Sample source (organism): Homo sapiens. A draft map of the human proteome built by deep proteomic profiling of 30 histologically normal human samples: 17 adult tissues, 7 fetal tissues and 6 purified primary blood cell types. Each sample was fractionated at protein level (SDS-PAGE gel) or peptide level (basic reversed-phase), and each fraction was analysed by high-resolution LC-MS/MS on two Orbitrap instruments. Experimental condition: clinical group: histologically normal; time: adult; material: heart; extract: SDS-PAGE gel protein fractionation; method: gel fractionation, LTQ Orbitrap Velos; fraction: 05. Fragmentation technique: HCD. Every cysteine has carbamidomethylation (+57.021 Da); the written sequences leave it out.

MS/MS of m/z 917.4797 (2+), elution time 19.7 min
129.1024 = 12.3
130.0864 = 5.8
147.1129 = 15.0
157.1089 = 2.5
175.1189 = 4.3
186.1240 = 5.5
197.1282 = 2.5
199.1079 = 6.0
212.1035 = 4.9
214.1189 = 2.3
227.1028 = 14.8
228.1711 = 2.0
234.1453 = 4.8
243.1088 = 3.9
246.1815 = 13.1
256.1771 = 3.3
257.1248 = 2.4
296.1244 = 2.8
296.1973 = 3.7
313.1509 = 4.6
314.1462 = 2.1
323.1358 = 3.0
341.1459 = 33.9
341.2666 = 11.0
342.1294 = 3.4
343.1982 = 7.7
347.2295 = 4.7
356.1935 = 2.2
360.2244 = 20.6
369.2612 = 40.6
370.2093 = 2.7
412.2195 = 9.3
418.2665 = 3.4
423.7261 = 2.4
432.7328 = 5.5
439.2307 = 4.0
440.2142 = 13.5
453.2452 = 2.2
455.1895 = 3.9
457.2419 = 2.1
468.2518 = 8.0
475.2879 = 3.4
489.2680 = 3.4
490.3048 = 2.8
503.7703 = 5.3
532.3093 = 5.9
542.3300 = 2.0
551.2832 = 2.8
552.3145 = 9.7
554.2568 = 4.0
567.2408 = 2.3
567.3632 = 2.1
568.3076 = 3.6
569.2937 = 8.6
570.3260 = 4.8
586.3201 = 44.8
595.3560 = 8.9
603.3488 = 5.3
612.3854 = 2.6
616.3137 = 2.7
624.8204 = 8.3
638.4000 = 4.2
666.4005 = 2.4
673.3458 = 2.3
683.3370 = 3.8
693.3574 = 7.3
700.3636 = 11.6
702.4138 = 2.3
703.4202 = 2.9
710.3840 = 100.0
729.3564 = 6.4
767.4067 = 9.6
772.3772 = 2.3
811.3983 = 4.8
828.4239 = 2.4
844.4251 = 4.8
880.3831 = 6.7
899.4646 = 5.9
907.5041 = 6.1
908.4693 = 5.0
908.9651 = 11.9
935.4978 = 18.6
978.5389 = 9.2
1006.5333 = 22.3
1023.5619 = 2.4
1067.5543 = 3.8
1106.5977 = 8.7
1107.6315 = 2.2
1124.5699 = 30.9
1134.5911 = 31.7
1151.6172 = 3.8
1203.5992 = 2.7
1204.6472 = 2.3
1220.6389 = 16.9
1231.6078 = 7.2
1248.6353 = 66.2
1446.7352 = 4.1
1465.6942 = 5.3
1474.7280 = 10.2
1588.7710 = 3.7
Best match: RVIPEDGPAAQNPENVK, high, 99%
Modified residues: none
Molecular formula: C78H128N24O27
From protein: 2-oxoglutarate dehydrogenase complex component E1 (OGDH, Q02218)
Stretches of unproven order: R1-V2, P4-E5
Assigned peaks:
y1-H2O 129.10
y1-NH3 130.09
y1 147.11
int(NV-CO) 186.12
int(PE-CO) 199.11
int(NP) 212.10
int(NV) 214.12
int(PE) 227.10
y2-H2O 228.17
int(QN) 243.11
y2 246.18
b2 256.18
int(AQN) 314.15
int(NPE-H2O) 323.14
int(NPE) 341.15
a3 341.27
int(PED) 342.13
y3-NH3 343.20
y3 360.22
b3 369.26
b8-H2O²⁺ 423.73
b8²⁺ 432.73
int(PENV) 440.21
int(NPEN) 455.19
b9²⁺ 468.25
y4 489.27
b10²⁺ 503.77
int(PEDGPA) 567.24
a5 567.36
y5-H2O 568.31
y5-NH3 569.29
y5 586.32
b5 595.36
b12-NH3²⁺ 616.31
b12²⁺ 624.82
b13²⁺ 673.35
y6-NH3 683.34
b6-NH3 693.36
y6 700.36
b6 710.38
b14-NH3²⁺ 729.36
b7 767.41
y7-NH3 811.40
y7 828.42
b16²⁺ 844.43
y8 899.46
a9 907.50
p-H2O²⁺ 908.47
p-NH3²⁺ 908.97
b9 935.50
a10 978.54
b10 1006.53
y10 1067.55
a11 1106.60
y11 1124.57
b11 1134.59
a12 1220.64
b12-NH3 1231.61
b12 1248.64
a14 1446.74
y14 1465.69
b14 1474.73
b15 1588.77